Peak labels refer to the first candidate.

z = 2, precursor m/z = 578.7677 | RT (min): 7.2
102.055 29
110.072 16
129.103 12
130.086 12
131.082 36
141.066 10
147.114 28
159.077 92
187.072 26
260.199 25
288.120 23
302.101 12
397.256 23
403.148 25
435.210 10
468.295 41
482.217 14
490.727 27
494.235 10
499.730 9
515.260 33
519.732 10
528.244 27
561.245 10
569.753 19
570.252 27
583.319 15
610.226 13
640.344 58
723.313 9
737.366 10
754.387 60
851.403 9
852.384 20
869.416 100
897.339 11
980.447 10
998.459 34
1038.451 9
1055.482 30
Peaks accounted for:
- y1 +K, 147.114
- y2 +L, 260.199
- y3 +H, 397.256
- y4 +A, 468.295
- y5 +D, 583.319
- y6 +G, 640.344
- y7 +N, 754.387
- y8 +D, 869.416
- y8 2+, 435.210
- y9 +E, 998.459
- y9 2+, 499.730
- y10 +G, 1055.482
- y10 2+, 528.244
- b2 +TG, 159.077
- b3 +E, 288.120
- b4 +D, 403.148
- b9, 897.339
- y1-H2O, 129.103
- y1-NH3, 130.086
- y7-NH3, 737.366
- y8-H2O, 851.403
- y8-NH3, 852.384
- y9-H2O, 980.447
- y9-H2O 2+, 490.727
- y10-NH3, 1038.451
- y10-NH3 2+, 519.732
- b2-H2O, 141.066
- a2, 131.082
- precursor-NH3 2+, 570.252
- internal-GE, 187.072
- internal-GED, 302.101
- E immonium, 102.055
- H immonium, 110.072
Top hit: TGEDNGDAHLK, 99%
Chemical formula: C46H73N15O20 | Theoretical neutral mass: 1155.5156 Da | Error: +4.5 ppm | Intensity explained: 89% | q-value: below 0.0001 | Protein: Secondary thiamine-phosphate synthase enzyme (SAMN02745219_00240, A0A1M6AQN3) | Location: 82-92 | Stretches of unproven order: none

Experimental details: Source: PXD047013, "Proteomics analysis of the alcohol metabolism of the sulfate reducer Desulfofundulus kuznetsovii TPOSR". Sample source (organism): Desulfofundulus sp. TPOSR. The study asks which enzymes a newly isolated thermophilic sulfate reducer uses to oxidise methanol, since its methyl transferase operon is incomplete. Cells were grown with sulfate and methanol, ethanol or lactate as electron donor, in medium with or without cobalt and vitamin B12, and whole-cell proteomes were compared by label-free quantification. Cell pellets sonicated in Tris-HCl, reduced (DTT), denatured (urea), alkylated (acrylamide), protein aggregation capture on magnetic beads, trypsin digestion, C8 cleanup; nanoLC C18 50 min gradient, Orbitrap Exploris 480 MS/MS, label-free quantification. Sample details: strain: TPOSR (DSM 110707); genome: GCF_011393055.1; material: cells; treatment: lactate (20 mM) as electron donor; time: mid-exponential phase. Proteins were proteolysed with trypsin. Recorded with HCD fragmentation (instrument: Orbitrap Exploris 480).